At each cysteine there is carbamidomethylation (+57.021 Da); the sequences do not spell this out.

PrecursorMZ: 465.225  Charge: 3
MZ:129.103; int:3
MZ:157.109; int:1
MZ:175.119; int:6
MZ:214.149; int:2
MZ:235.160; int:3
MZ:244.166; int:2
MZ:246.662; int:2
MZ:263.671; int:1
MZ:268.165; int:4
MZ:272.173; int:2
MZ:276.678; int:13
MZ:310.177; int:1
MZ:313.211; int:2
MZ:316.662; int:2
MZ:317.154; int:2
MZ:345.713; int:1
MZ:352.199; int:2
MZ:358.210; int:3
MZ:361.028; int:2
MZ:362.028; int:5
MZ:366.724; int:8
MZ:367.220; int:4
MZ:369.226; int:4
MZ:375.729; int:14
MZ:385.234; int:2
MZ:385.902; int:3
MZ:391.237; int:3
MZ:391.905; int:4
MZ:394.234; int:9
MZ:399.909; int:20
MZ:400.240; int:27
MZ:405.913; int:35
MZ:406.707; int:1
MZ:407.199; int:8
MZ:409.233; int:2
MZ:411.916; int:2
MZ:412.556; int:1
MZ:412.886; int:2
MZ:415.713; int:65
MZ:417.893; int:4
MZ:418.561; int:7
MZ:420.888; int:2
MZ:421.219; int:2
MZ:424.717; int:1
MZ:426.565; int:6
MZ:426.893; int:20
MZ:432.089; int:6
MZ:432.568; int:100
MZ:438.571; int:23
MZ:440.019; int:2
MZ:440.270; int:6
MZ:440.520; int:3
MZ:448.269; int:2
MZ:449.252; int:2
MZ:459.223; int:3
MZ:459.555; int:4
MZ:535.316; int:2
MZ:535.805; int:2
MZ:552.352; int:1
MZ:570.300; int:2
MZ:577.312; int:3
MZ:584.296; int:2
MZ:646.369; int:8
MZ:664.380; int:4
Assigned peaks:
157.109 → b2++
175.119 → y1
235.160 → b3++
272.173 → y2
276.678 → b4-H3PO4++
313.211 → b2
316.662 → b4-H2O++
317.154 → b4-NH3++
352.199 → y3-NH3
369.226 → y3
415.713 → b6-H3PO4++
432.568 → p-H3PO4+++
448.269 → y4-H2O
449.252 → y4-NH3
459.223 → p-H2O+++
459.555 → p-NH3+++
552.352 → b4-H3PO4
570.300 → y9-H3PO4++
646.369 → y6-H3PO4
ID: RRRT[Phospho]PT[Phospho]PPPR
Est. probability: 99%
PTMs: phosphorylation on T4 and phosphorylation on T6
Cleavages seen: 5 of 9
Neutral mass: 1392.653 Da
Order not fixed by the main ion series: T4-P7

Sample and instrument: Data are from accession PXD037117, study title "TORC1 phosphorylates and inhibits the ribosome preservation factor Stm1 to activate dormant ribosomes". The study's record names Saccharomyces cerevisiae and Homo sapiens. The sample: extract: phosphopeptides (Fe(III)-IMAC enrichment). Instrument: Orbitrap Fusion Lumos.